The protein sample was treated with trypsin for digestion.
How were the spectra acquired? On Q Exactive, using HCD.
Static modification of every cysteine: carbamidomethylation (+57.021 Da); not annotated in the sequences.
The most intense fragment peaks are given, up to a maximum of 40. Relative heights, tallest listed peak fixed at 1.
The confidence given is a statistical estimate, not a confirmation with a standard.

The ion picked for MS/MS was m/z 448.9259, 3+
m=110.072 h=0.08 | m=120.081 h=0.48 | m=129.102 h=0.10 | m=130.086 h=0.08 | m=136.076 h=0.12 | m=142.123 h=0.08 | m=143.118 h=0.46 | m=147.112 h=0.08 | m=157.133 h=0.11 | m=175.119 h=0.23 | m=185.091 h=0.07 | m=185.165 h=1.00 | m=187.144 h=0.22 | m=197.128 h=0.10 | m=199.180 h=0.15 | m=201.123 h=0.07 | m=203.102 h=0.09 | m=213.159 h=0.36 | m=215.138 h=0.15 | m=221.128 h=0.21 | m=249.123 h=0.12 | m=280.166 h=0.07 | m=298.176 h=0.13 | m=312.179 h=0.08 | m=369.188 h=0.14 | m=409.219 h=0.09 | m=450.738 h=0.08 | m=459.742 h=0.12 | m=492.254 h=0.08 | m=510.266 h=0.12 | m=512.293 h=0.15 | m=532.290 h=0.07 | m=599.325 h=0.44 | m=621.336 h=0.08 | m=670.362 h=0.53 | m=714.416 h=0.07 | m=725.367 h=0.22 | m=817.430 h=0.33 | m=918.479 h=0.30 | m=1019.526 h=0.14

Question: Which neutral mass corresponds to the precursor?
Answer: Taking the proton mass 1.00728 off the m/z and then multiplying by 3 gives 1343.756 Da.

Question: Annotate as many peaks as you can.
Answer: imm H (110.072); imm F (120.081); y_1+ (175.119); internal TT-H2O (185.091); a_2+ (185.165); internal IT-CO (187.144); internal IT-H2O (197.128); internal SI (201.123); internal TT (203.102); b_2+ (213.159); internal IT (215.138); internal TF-CO (221.128); internal TF (249.123); y_2+ (312.179); y_7++ (409.219); y_8-H2O++ (450.738); y_8++ (459.742); y_9++ (510.266); y_4+ (512.293); y_5+ (599.325); y_6+ (670.362); y_7+ (817.430); y_8+ (918.479); y_9+ (1019.526)

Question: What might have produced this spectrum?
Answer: VIITTFASSIHR (0.99)

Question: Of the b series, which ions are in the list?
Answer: b2.

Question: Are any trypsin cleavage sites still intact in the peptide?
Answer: Zero.